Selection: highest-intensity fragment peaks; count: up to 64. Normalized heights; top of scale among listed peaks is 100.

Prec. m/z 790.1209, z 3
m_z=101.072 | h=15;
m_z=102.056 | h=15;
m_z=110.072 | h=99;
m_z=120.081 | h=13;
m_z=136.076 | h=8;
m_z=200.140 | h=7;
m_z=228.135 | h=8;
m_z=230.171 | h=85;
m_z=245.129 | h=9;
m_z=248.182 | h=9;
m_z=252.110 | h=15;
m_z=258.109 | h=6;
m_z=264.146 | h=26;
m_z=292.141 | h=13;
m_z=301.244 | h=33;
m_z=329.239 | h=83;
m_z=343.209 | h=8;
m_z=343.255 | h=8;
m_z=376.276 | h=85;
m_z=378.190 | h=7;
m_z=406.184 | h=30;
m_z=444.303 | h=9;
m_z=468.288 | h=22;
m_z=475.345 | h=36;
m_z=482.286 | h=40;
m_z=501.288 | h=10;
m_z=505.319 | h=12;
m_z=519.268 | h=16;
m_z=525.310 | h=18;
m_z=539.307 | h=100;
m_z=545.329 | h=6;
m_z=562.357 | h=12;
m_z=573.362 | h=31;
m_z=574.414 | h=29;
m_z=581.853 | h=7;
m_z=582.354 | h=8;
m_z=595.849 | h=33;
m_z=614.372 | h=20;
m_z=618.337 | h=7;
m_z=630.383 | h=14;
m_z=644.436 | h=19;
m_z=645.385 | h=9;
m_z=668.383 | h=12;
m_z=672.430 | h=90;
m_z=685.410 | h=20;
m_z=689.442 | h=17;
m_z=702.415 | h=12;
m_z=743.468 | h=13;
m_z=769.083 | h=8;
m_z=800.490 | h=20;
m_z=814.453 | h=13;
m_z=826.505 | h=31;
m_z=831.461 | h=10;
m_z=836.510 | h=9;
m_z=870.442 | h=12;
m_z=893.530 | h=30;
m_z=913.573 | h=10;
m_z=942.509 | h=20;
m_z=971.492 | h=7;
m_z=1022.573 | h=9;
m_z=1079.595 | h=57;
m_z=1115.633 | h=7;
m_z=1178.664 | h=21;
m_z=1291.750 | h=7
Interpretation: [TMT6plex]-VPFVPGHNLVGEGFDVVK[TMT6plex]
Chance of being right: 0.99
Precursor mass error: +2.2 ppm
Share of listed intensity explained: 74%
Cleavages seen: 15 of 17
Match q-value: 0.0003
Observed mass: 2367.341 Da
Stretches of unproven order: P2-F3, P5-G6
Assigned peaks:
539.307 b8^2+
110.072 imm H
672.430 b4
230.171 cleaved tag
376.276 y1
329.239 b1
1079.595 y8
482.286 b7^2+
475.345 y2
301.244 a1
595.849 b9^2+
826.505 b6
573.362 b3
893.530 y6
406.184 PGHN internal
574.414 y3
1178.664 y9
644.436 a4
689.442 y4
519.268 PGHNL internal
252.110 HN internal
102.056 imm E
120.081 imm F
292.141 PGH internal
831.461 b14-18^2+
1022.573 y7
645.385 b10^2+
836.510 y5
245.129 PF internal
228.135 NL internal
1291.750 y10
618.337 PGHNLV internal
200.140 NL-28 internal
Likely co-fragmented peptide: [TMT6plex]-AAEIAEQLENTTSDYEK[TMT6plex] (3+), giving b3 501.288, y2 505.319, b4 614.372, y3 668.383, b5 685.410, b6 814.453, y5 870.442, b7 942.509, y6 971.492

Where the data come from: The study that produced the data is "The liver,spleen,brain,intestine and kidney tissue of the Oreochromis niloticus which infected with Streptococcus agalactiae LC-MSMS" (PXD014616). Organism(s): Oreochromis niloticus niloticus. Experimental condition: fraction: 5. Proteolysis was carried out with trypsin. The instrument in this experiment was Q Exactive; ions were fragmented by HCD.